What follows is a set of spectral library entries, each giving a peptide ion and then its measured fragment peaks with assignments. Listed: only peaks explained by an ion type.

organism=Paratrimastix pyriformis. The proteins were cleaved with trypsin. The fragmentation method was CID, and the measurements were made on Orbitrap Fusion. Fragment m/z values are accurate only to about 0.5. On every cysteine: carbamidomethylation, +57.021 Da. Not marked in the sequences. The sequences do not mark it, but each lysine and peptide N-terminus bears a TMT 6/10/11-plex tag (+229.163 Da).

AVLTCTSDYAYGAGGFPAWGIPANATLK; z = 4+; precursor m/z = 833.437
376.32	247	y(1)
377.32	52	y(1)+i
472.29	248	y(7)^2 or y(2)-NH3
489.36	102	y(2)
513.35	123	b(3)
590.36	183	y(3)
591.30	56	y(3)+i
614.29	63	b(4)
656.63	772	b(10)^2
661.32	65	y(4)
734.83	999	y(12)^2
737.94	368	b(11)^2
766.42	525	b(12)^2
774.39	51	b(5)
775.54	79	y(5)
821.60	72	b(14)-H2O^2
858.80	140	b(15)^2
900.80	138	y(16)^2
932.29	116	b(16)^2
943.62	577	y(7)
944.63	354	y(7)+i
1010.53	59	y(18)^2
1077.54	76	b(8)
1113.72	63	y(9)
1311.74	111	b(10)
1312.73	103	b(10)+i
Estimated confidence: 0.99

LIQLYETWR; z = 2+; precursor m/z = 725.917
315.30	274	a(1)
343.25	570	b(1) or y(2)-H2O
361.20	86	y(2)
428.38	67	a(2)
456.40	447	b(2)
462.24	615	y(3)
584.38	475	b(3)
591.25	127	y(4)
669.52	78	a(4)
697.43	525	b(4)
698.46	59	b(4)+i
717.18	726	precursor-H2O^2
754.39	302	y(5)
860.58	457	b(5)
867.58	320	y(6)
977.45	87	y(7)-H2O
978.45	109	y(7)-NH3
989.68	969	b(6)
995.58	719	y(7)
1072.72	201	b(7)-H2O
1090.82	561	b(7)
1108.66	999	y(8)
1109.56	121	y(8)+i
1248.91	66	a(8)
Estimated confidence: 0.99

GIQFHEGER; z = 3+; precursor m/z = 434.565
175.22	150	y(1)
287.26	25	b(1)
304.28	24	y(2)
314.33	515	y(5)^2
361.26	493	y(3)
362.23	56	y(3)+i
372.31	33	a(2)
387.83	153	y(6)^2
400.34	204	b(2)
406.92	399	b(5)^2
428.80	375	precursor-H2O^3
471.40	391	b(6)^2
490.27	999	y(4)
491.35	110	y(4)+i
499.98	133	b(7)^2
528.37	590	b(3)
529.47	60	b(3)+i
564.34	363	b(8)^2
627.23	369	y(5)
628.28	65	y(5)+i
675.42	630	b(4)
676.61	125	b(4)+i
774.34	108	y(6)
Estimated confidence: 0.99

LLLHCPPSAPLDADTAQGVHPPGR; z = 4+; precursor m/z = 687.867
353.83	57	b(4)^2
426.31	154	y(4)
427.31	24	y(4)+i
433.92	249	b(5)^2
563.36	57	y(5)
569.44	109	b(3)
570.50	32	b(3)+i
628.55	999	y(19)^3
706.53	91	b(4)
707.50	30	b(4)+i
719.36	31	y(7)
766.27	183	y(15)^2
775.40	188	b(20)^3
866.57	231	b(5)
867.60	99	b(5)+i
942.47	583	y(19)^2
Estimated confidence: 0.99